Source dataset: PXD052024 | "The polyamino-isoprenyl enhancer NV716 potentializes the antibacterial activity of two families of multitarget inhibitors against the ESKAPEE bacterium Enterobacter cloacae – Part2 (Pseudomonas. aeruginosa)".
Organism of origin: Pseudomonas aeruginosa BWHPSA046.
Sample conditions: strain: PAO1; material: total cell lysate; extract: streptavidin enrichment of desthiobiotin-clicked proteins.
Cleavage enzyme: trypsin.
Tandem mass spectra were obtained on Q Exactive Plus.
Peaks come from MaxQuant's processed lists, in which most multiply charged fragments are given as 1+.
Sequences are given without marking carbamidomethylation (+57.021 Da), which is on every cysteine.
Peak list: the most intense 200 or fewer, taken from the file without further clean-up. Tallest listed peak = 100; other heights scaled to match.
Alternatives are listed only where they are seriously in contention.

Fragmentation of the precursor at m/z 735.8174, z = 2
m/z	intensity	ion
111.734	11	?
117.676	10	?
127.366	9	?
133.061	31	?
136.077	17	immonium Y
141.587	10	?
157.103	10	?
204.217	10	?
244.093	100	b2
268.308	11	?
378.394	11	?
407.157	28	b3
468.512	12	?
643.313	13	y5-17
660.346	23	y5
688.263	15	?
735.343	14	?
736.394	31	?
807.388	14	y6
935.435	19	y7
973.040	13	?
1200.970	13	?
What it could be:
1. DQYEQM[+15.9949]AEK[+43.0058]NR (probable)
Molecular formula: C58H91N19O24S | Bond coverage: 5 of 10 | Protein match: Keratin, type I cytoskeletal 16 (KRT16, P08779) | Protein positions: 291-301 | Stretches of unproven order: D1-Q2, A7-R11